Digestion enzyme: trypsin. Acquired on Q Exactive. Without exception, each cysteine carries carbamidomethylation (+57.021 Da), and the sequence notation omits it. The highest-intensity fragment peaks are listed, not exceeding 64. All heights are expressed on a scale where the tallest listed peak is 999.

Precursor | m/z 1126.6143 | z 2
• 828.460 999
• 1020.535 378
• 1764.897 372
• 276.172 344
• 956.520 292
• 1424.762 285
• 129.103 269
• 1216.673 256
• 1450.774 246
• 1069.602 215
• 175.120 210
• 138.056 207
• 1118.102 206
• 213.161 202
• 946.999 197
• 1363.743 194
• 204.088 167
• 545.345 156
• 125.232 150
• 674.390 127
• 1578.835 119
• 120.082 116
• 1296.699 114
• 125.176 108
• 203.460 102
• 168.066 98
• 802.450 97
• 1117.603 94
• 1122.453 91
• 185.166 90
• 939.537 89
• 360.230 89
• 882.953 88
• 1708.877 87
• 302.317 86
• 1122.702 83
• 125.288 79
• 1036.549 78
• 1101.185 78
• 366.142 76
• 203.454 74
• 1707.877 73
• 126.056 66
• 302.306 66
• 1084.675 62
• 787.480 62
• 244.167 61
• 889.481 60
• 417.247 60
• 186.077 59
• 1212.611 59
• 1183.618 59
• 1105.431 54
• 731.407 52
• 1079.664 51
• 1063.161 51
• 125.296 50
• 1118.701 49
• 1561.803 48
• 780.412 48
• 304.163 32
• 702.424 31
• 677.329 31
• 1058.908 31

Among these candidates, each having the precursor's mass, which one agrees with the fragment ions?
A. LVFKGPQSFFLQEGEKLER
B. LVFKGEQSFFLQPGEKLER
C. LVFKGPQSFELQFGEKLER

Choice B (LVFKGEQSFFLQPGEKLER). Matched fragment ions of the b and y series: 14 for A, 26 for B and 14 for C.

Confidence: 99%
Fragment assignments: 828.46 -> y7; 1020.54 -> y17++; 1764.90 -> y15; 276.17 -> internal FK; 956.52 -> y8; 1424.76 -> b12; 1216.67 -> y10; 1450.77 -> y12; 1069.60 -> y9; 175.12 -> y1; 1118.10 -> parent-NH3++; 213.16 -> b2; 947.00 -> y16++; 1363.74 -> y11; 545.35 -> b5; 674.39 -> b6; 1578.84 -> b14; 120.08 -> imm. F; 1296.70 -> b11; 802.45 -> b7; 1117.60 -> parent-H2O++; 185.17 -> a2; 360.23 -> b3; 882.95 -> y15++; 1708.88 -> b15 iso1; 1036.55 -> b9; 1707.88 -> b15; 889.48 -> b8; 417.25 -> y3; 1183.62 -> b10; 731.41 -> y6; 1561.80 -> b14-NH3; 304.16 -> y2